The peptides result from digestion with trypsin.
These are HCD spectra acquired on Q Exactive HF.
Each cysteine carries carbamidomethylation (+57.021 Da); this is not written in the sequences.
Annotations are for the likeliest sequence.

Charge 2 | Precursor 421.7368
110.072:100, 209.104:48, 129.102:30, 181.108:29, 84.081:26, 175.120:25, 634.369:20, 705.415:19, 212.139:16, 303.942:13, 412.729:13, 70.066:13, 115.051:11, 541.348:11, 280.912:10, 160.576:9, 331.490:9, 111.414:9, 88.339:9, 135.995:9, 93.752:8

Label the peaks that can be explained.
immonium K-NH3 84.08
immonium H 110.07
y1 175.12
a2 181.11
b2 209.10
parent-H2O^2 412.73
y5 634.37
y6 705.42

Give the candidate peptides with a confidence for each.
1) HASLMKR (0.95)

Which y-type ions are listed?
y1, y5 and y6.

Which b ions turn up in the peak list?
b2.

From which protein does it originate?
Spectrin alpha chain, non-erythrocytic 1 (Sptan1, P16546), residues 2058 to 2064.